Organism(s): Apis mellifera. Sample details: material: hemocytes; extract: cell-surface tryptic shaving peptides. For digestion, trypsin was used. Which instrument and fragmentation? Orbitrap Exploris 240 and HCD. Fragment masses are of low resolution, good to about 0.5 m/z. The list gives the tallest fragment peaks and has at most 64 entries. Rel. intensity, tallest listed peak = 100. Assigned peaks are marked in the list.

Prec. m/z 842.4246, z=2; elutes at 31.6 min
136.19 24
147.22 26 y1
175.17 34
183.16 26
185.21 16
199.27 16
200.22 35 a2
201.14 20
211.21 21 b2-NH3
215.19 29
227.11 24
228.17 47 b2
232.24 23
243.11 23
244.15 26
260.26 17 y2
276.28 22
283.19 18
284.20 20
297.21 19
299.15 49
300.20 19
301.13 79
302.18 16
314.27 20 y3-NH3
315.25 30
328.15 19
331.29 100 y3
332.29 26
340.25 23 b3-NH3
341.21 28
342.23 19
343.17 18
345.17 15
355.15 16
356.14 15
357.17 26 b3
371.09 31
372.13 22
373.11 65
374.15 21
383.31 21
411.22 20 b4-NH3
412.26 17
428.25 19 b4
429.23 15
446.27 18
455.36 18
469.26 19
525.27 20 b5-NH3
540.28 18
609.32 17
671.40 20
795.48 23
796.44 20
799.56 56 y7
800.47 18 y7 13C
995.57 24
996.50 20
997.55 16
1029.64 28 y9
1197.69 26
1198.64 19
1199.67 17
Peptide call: LNEANIDDPELEAIK
Posterior probability: 99%
Modifications: none
Molecular formula: C72H118N18O28
Mass error: -1.0 ppm
Backbone bonds with an ion: 8 of 14
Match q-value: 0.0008
Protein: Polyadenylate-binding protein 2-B (409558, A0A7M7GVZ7)
Position in protein: 37-51
Termini: one end was not made by the enzyme